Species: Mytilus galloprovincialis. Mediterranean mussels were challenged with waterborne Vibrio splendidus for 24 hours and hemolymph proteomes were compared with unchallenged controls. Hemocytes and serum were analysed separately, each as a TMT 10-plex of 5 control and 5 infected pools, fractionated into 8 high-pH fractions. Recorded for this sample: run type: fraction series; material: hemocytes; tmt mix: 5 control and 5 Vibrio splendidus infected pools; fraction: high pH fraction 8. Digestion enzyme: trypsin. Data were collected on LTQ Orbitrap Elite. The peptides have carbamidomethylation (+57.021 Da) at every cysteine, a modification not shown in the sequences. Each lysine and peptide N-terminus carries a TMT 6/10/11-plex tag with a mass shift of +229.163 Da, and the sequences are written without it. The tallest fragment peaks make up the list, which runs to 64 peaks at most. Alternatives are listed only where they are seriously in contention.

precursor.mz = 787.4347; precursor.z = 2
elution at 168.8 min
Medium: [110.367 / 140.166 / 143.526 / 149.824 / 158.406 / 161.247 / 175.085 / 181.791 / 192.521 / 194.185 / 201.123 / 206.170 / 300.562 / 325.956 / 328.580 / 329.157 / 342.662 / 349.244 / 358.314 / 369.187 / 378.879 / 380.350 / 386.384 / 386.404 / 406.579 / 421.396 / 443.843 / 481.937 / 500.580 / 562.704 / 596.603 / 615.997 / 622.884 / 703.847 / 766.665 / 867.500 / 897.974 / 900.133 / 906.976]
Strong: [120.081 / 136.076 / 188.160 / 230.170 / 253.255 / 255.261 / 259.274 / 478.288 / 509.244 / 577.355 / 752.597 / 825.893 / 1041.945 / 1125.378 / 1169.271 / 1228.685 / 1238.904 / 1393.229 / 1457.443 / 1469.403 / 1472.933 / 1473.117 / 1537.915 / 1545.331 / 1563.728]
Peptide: FTVLFIDYGNR [almost certain, 98%]
Modified residues: only the fixed ones
Molecular formula: C72[13C]4H113N16[15N]O19
Explained intensity: 22%
Bond coverage: 5 of 10
From protein: Staphylococcal nuclease domain-containing protein 1 (MGAL_10B092222A, A0A8B6CGD1)
Protein's organism: Mytilus galloprovincialis
Precursor neutral mass: 1572.855 Da
Annotation: [(120.08, "immonium F"), (136.08, "immonium Y"), (230.17, "tag ion"), (329.16, "y3-NH3"), (349.24, "a1"), (369.19, "y6++"), (478.29, "b2"), (509.24, "y4"), (577.36, "b3"), (1228.69, "b8")]